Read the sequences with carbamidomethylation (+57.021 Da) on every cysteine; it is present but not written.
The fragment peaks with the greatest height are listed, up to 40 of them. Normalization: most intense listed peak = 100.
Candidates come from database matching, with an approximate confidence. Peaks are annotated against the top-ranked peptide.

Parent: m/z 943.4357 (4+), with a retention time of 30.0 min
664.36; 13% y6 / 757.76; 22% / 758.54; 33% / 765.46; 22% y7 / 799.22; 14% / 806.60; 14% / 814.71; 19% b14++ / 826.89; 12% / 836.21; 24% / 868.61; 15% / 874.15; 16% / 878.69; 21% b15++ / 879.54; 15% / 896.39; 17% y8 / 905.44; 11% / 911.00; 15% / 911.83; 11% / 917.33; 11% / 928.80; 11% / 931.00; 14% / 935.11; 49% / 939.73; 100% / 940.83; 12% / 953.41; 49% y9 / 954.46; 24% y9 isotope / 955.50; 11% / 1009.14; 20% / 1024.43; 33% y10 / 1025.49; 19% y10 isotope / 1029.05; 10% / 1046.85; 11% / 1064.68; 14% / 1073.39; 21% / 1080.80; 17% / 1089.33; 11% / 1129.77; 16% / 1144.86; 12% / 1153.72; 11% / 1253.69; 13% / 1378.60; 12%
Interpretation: TNDQDRDSQGFIHLQMGTNKFANQAGMTGFGMPR
ID confidence: fairly high, 90%
Calculated monoisotopic mass: 3769.7148 Da
Intensity explained: 27%
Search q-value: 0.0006
Organism: Caenorhabditis elegans
Neutral mass: 3769.714 Da
Residues whose order the peaks leave open: T1-L14, M16-Q24, G29-R34

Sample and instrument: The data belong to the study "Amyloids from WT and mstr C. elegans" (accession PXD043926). Organism: Caenorhabditis elegans. Recorded for this sample: strain: N2; genotype: wild type; material: whole worms; time: young adult; extract: amyloid enrichment (water-recovered, NaCl-precipitated insoluble fraction). Digestion enzyme: trypsin. Instrument = Orbitrap Fusion Lumos; fragmentation = HCD. Fragment masses are of low resolution, good to about 0.5 m/z.